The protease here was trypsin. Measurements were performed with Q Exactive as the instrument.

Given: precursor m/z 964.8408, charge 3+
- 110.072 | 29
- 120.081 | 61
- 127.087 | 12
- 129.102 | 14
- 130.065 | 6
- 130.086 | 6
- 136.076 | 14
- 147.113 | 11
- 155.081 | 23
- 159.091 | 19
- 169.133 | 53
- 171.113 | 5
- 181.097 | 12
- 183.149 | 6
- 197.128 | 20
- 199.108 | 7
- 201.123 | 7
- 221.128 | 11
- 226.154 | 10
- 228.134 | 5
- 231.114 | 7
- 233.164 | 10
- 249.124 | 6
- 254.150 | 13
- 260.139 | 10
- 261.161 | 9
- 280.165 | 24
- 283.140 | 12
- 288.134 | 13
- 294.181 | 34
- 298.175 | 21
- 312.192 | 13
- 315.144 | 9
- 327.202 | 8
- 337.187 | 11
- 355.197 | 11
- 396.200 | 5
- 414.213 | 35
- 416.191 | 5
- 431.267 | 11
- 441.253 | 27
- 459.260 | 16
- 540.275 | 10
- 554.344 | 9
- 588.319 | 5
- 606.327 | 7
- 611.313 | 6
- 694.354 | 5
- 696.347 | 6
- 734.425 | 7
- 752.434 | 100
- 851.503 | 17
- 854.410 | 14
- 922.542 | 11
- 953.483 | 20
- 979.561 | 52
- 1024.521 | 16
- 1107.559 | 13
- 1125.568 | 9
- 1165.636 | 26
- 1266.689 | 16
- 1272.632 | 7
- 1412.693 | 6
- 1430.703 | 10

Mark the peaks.
110.07 is imm(H) | 120.08 is imm(F) | 127.09 is internal PG-CO | 129.10 is y1-H2O | 130.09 is y1-NH3 | 136.08 is imm(Y) | 147.11 is y1 | 155.08 is internal PG | 159.09 is imm(W) | 169.13 is internal PV-CO | 171.11 is internal AV | 181.10 is internal PT-H2O | 197.13 is internal PV | 199.11 is internal PT | 201.12 is internal VT | 221.13 is y3++ | 228.13 is internal GAV | 231.11 is internal TF-H2O | 233.16 is internal LF-CO | 249.12 is internal TF | 254.15 is internal GPV | 260.14 is internal TW-CO | 261.16 is internal LF | 280.17 is internal PVT-H2O | 283.14 is internal PGQ | 288.13 is internal TW | 294.18 is y2 | 298.18 is internal PVT | 312.19 is internal PTL | 315.14 is internal WGA | 355.20 is internal TGPV | 396.20 is b3-H2O | 414.21 is b3 | 416.19 is internal TWGA | 441.25 is y3 | 459.26 is internal PTLF | 540.28 is internal PGQSAV | 606.33 is internal PTLFF | 696.35 is b6 | 734.43 is y6-H2O | 752.43 is y6 | 851.50 is y7 | 854.41 is b8 | 922.54 is y8 | 953.48 is b9 | 979.56 is y9 | 1024.52 is b10 | 1107.56 is b11-H2O | 1125.57 is b11 | 1165.64 is y10 | 1266.69 is y11 | 1272.63 is b12 | 1412.69 is b14-H2O | 1430.70 is b14

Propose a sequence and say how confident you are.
{"YLHPGQSAVATFTGPVTWGAVPTLFFK": "99%"}